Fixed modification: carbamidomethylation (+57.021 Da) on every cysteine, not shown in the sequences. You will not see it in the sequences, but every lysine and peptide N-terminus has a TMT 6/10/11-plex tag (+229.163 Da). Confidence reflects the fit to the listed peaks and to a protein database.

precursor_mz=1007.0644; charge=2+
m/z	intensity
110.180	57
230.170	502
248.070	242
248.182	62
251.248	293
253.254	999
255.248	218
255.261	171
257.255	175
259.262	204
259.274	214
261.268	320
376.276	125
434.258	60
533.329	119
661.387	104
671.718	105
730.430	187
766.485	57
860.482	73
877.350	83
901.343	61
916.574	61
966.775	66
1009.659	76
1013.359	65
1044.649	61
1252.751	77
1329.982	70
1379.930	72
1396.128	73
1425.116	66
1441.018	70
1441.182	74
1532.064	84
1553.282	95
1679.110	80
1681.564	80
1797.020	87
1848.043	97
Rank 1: FGVQAQTVSTNFQK
Reliability: probable
Modifications: only the fixed ones | Chemical formula: C85[13C]8H147N21[15N]2O26 | Monoisotopic mass: 2012.1097 Da | Share of listed intensity explained: 17% | Bond coverage: 5 of 13 | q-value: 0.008 | Protein match: Proteasome subunit beta (MGAL_10B071160, A0A8B6BEW3) | Organism: Mytilus galloprovincialis | Precursor neutral mass: 2012.114 Da | Order taken from the database: F1-G2, A5-Q6, T7-Q13
Matched peaks: 230.170 [tag ion] | 376.276 [y1] | 434.258 [b2] | 533.329 [b3] | 661.387 [b4] | 860.482 [b6]

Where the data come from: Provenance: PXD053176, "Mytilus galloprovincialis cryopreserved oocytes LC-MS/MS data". Sample from Mytilus galloprovincialis. The sample: material: oocytes; multiplexed conditions: seawater control, DMSO 1.5 M, ethylene glycol 1.5 M, each cryoprotectant with flash freezing or monitored slow freezing; fraction: 8. Digestion protease: trypsin. MS instrument: LTQ Orbitrap Elite.